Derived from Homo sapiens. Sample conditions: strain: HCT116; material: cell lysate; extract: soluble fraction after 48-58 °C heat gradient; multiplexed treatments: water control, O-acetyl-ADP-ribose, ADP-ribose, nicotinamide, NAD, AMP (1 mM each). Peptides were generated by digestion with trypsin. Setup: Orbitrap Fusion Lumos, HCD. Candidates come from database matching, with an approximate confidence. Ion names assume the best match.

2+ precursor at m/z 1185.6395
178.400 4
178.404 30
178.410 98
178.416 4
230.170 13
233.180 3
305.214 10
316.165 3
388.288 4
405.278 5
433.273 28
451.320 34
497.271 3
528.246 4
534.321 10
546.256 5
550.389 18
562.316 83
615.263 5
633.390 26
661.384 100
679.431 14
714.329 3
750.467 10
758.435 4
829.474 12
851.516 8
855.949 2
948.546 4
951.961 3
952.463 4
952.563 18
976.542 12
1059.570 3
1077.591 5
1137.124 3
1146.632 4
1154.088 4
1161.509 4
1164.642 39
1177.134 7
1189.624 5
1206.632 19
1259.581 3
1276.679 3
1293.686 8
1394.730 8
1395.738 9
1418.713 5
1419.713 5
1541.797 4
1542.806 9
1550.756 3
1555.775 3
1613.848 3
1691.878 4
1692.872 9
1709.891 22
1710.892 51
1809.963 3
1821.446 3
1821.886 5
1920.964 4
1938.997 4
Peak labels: 451.320 y(1), 550.389 y(2), 679.431 y(3), 750.467 y(4), 851.516 y(5), 952.563 y(6), 1164.642 y(8), 1293.686 y(9), 1394.730 y(10), 1541.797 y(11), 1709.891 y(13), 433.273 b(1), 562.316 b(2), 661.384 b(3), 758.435 b(4), 829.474 b(5), 976.542 b(6), 1077.591 b(7), 1206.632 b(8), 1418.713 b(10), 1146.632 y(8)-H2O, 1692.872 y(13)-NH3, 1920.964 y(15)-NH3, 1059.570 b(7)-H2O, 405.278 a(1), 534.321 a(2), 633.390 a(3), 948.546 a(6), 1177.134 p-NH3^2, 316.165 internal-PAF, 546.256 internal-PAFTE, 615.263 internal-PDTTAE, 305.214 whole tag, 1395.738 y(10)+i, 1419.713 b(10)+i
Assignment: [+304.2071]-QEVPAFTEPDTTAEVK[+304.2071]
Estimated probability: 99%
PTMs: a TMTpro tag on the N-terminus and a TMTpro tag on K16
Formula: C93[13C]14H170N20[15N]4O35
Calculated mass: 2369.2612 Da
Share of listed intensity explained: 66%
Backbone bonds with an ion: 14 of 15
Organism: Homo sapiens
Neutral mass: 2369.264 Da